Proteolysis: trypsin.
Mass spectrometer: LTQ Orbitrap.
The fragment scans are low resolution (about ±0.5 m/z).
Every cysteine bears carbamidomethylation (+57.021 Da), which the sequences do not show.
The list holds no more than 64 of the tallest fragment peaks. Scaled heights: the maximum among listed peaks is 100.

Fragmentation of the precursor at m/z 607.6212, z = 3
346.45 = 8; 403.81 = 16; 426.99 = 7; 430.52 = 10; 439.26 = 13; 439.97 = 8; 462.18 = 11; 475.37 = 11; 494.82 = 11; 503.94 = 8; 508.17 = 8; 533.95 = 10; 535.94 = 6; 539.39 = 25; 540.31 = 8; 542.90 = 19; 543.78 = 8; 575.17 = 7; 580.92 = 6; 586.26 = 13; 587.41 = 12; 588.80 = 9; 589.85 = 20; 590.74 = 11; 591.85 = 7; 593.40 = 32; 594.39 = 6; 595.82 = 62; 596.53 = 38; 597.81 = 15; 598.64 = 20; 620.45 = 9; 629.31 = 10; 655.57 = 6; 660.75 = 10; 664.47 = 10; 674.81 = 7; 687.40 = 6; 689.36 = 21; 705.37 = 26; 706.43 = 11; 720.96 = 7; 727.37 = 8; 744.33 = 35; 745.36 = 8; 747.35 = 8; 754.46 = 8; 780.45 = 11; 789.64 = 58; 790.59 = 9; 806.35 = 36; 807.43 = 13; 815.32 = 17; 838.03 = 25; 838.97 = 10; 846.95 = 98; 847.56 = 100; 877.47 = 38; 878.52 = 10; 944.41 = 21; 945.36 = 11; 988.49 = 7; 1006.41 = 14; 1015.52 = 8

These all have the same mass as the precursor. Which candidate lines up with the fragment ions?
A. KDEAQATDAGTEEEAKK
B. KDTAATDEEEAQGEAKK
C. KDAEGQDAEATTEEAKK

Option C, KDAEGQDAEATTEEAKK. b and y ions matched in the spectrum: 10 for A, 9 for B and 22 for C.

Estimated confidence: 99%
Fragment matches:
* 403.81 = y7++
* 439.26 = y8++
* 475.37 = y4
* 503.94 = y9++
* 508.17 = b10++
* 539.39 = y10++
* 596.53 = y11++
* 629.31 = b6
* 660.75 = y12++
* 687.40 = y6-H2O
* 689.36 = y13++
* 705.37 = y6
* 706.43 = y6 isotope
* 727.37 = b7-NH3
* 744.33 = b7
* 745.36 = b7 isotope
* 789.64 = y15++
* 806.35 = y7
* 807.43 = y7 isotope
* 815.32 = b8
* 838.03 = b16++ or y16-H2O++
* 846.95 = y16++
* 877.47 = y8
* 878.52 = y8 isotope
* 944.41 = b9
* 945.36 = b9 isotope
* 988.49 = y9-H2O
* 1006.41 = y9
* 1015.52 = b10